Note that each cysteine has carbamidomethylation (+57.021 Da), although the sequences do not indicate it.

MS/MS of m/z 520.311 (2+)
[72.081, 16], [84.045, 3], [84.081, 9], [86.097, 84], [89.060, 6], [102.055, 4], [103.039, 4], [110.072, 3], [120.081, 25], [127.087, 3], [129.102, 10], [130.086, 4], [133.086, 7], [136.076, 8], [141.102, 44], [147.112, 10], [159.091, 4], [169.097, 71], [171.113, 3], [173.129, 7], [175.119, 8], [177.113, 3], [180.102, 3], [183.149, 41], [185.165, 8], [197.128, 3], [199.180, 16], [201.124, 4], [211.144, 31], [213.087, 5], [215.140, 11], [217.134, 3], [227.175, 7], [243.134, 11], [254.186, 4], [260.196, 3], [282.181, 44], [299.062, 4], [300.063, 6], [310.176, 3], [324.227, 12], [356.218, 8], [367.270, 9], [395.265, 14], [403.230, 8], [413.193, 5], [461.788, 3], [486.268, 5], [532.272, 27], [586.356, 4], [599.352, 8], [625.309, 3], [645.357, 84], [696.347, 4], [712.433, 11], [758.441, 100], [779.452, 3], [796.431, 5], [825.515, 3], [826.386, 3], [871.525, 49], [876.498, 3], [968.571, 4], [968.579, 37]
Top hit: APIIIELS[Formyl]R
Posterior probability: 90%
PTMs: formylation on S8
Chemical formula: C47H82N12O14
Calculated monoisotopic mass: 1038.6073 Da
Explained intensity: 76%
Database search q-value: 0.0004
Neutral mass: 1038.607 Da
Residues the ladder does not order: L7-S8
Ions assigned: 84.05 imm(E-H2O) | 86.10 imm(L/I) | 102.06 imm(E) | 141.10 a2 | 169.10 b2 | 175.12 y1 | 183.15 int. PI-CO | 199.18 int. II-CO | 211.14 int. PI | 215.14 int. IE-CO | 227.18 int. II | 243.13 int. IE | 254.19 a3 | 282.18 b3 | 324.23 int. PII | 356.22 int. IIE | 367.27 a4 | 395.27 b4 | 403.23 y3 | 532.27 y4 | 645.36 y5 | 758.44 y6 | 871.53 y7 | 968.58 y8

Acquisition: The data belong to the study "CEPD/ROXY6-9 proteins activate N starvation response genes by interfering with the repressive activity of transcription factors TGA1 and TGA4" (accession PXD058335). Material from Arabidopsis thaliana was analysed. Roots labeled with 150 µM biotin for 1 h; streptavidin bead enrichment of biotinylated proteins, SDS-PAGE in-gel trypsin digest, C18 StageTip cleanup; nanoLC-MS/MS on Q Exactive HF, DDA top10 HCD. The digesting enzyme was trypsin. Instrument | Q Exactive HF. The software merged each recognised isotope cluster into one peak at charge 1.